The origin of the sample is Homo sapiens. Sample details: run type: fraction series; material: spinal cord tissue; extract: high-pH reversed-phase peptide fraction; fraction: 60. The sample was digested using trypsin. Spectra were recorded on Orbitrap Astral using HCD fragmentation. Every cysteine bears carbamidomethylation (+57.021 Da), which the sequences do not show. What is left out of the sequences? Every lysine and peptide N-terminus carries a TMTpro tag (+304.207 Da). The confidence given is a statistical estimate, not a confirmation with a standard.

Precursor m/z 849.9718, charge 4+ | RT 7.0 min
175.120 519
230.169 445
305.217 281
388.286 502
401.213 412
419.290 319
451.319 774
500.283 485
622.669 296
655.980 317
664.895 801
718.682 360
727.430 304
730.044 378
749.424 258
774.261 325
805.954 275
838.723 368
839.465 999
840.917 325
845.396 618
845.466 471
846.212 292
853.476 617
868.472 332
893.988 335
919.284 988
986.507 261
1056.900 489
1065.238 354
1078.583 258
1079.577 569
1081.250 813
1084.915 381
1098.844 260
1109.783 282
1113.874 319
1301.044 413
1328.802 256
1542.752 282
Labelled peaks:
- 175.12: y1
- 305.22: intact tag
- 401.21: y3
- 500.28: y4
- 664.90: y9 2+
- 805.95: b9 2+
- 839.47: y7
- 845.47: p-H2O 4+
- 853.48: b15 3+
- 893.99: y13 2+
- 1328.80: y9
Possible identities:
#1 KQDTGETIELTEDGKPLEVPER - 90%
Mods: only the fixed ones
Elemental formula: C129[13C]21H249N31[15N]6O50
Error: -0.7 ppm
Share of listed intensity explained: 31%
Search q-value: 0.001
Order not shown by the fragments: K1-E9, L10-D13, G14-K15, P16-E18, P20-E21